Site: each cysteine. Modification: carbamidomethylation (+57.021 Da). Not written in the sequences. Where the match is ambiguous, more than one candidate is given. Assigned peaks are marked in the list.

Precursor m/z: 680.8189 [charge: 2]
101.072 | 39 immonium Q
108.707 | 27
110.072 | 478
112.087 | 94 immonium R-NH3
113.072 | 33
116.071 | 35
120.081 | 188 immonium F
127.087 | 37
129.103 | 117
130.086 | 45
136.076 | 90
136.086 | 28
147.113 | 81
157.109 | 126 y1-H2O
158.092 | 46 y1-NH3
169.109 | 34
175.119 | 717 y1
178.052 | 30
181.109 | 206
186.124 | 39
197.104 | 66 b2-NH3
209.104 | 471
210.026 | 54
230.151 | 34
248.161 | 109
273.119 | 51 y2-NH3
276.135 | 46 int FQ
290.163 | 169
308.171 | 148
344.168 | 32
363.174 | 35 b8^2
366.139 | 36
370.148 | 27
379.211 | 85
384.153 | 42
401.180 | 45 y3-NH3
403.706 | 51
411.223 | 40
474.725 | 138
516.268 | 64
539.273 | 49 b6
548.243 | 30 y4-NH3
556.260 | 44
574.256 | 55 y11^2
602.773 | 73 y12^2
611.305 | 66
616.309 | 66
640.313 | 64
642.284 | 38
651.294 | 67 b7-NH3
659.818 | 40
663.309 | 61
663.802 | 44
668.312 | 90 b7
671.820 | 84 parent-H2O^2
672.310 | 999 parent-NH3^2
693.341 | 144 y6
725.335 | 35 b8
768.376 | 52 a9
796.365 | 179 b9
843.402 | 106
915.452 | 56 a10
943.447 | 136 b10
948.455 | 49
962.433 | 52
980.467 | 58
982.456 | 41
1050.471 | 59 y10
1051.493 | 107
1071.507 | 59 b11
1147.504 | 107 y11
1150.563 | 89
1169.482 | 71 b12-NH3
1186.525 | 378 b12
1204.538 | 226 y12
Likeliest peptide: RGPGGNEGAFQDR [0.99]
Modifications: none | Formula: C55H85N21O20 | Precursor mass error: -3.5 ppm | Matched intensity: 54% | Bond coverage: 10 of 12 | Species: Gibberella zeae
Likely also present: HAVAHGNFNYTK, charge 2, m/z 679.83; its peaks: y1 147.113, b2 209.104, y2 248.161, b3 308.171, b4 379.211, y3 411.223, b5 516.268, y7 843.402, y8 980.467, y9 1051.493, y10 1150.563

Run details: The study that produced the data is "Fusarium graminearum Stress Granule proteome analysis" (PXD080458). Sample species: Fusarium graminearum. Recorded for this sample: extract: stress granule-enriched fraction. Protein cleavage by trypsin. The experiment used Q Exactive as its mass spectrometer.